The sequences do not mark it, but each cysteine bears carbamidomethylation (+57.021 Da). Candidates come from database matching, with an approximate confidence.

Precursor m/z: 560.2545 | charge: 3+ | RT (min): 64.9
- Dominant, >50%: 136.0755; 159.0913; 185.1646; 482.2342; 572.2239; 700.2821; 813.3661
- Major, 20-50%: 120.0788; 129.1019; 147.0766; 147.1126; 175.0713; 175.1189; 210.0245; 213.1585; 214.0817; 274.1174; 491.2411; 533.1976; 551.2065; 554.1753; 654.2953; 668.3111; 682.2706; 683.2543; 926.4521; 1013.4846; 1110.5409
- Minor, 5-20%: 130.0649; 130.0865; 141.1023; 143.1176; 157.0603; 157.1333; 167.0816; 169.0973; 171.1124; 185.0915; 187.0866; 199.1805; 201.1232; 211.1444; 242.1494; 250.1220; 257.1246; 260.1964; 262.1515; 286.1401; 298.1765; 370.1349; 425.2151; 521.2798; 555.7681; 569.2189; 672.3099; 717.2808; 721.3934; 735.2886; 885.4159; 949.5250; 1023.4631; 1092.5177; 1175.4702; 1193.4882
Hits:
- LVSWYDNEW(kyn)GYSR	55%
- LVSW(kyn)YDNEWGYSR	20%
Positional isomers that this scan does not fully resolve.
Precursor neutral mass: 1677.742 Da
Fragment assignments for the first candidate: y1 175.1189; y2 262.1515; y3 425.2151; y4 482.2342; y5 672.3099; y9 1193.4882; b2 213.1585; y5-H2O 654.2953; y9-H2O 1175.4702; a2 185.1646; immonium Y 136.0755; immonium W 159.0913

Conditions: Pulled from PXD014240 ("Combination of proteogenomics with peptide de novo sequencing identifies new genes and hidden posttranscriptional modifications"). The sample originates from Sordaria macrospora. Experimental condition: strain: R19027 (wild type); genotype: wild type; genome: PRJNA391581; material: mycelium; time: 7 days; medium: BMM liquid medium; method: trypsin digestion, pH 8. The proteins were cleaved with trypsin.